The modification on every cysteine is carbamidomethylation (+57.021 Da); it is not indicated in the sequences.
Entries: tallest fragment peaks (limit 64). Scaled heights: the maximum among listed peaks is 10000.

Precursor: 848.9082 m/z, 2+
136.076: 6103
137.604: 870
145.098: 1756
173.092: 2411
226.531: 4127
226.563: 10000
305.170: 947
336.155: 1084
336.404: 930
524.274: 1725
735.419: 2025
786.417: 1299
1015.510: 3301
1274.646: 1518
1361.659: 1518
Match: TAYSSTAGTAYVTFEK
Match confidence: high
PTMs: none
Calculated monoisotopic mass: 1695.7992 Da
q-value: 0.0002
Order not shown by the fragments: T1-A2, S5-A7, G8-A10, Y11-V12, T13-K16
Interpreted peaks:
| m/z | ion |
|---|---|
| 136.076 | immonium Y |
| 1015.510 | y9 |
| 173.092 | b2 |
| 145.098 | a2 |
| 524.274 | y4 |
| 1274.646 | y12 |
| 1361.659 | y13 |
| 786.417 | y6 |
| 336.155 | b3 |

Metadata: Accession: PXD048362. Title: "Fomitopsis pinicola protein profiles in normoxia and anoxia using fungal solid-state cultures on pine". Material from Fomitopsis pinicola was analysed. Digested with trypsin. Instrument for these spectra: Orbitrap Exploris 480.